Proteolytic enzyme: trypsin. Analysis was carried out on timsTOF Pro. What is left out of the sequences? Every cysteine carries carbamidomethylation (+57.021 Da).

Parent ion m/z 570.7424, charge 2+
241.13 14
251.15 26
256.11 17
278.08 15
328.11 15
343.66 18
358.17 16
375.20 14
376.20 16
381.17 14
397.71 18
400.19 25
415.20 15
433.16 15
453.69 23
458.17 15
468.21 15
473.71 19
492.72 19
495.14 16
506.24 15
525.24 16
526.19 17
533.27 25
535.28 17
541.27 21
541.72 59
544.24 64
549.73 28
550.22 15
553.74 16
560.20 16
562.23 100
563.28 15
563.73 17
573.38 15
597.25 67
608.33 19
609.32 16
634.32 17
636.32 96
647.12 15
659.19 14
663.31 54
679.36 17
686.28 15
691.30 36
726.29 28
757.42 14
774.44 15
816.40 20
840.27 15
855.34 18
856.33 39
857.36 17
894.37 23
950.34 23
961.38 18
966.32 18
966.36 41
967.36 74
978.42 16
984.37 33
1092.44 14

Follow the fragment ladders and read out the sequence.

Precursor m/z = 570.7424, charge = 2+, neutral mass = 1139.470 Da.

Take water plus a proton (19.018) as the start and read the y series from the C-terminus:
y 597.25: +578.23 = a stretch that the mass alone does not identify
y 726.29: +129.04 = E
y 855.34: +129.05 = E
y 984.37: +129.03 = E
From the last y ion to the intact peptide (MH+): 156.11 = R

We read the b series from the N-terminus, starting from a proton (1.007):
b 415.20: +414.19 = a stretch that the mass alone does not identify
b 544.24: +129.04 = E
b 691.30: +147.06 = F
b 966.36: +275.06 = maybe C(+57.02) + D; order not shown
Mass difference, last b ion to MH+ minus H2O: 156.11 = R

Putting the steps together: REEEF{275.06}R. This is not a full sequence.

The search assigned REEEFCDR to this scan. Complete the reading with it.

275.06: C(+57.02)D, 275.058 by calculation
Its calculated mass is 1139.467 Da, and the precursor gives 1139.470.

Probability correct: 0.99
Assignments: 415.20 b3 | 433.16 y3-17 | 544.24 b4 | 562.23 parent-17^2+ | 597.25 y4 | 663.31 a5 | 691.30 b5 | 726.29 y5 | 855.34 y6 | 966.36 b7 | 967.36 y7-17 | 984.37 y7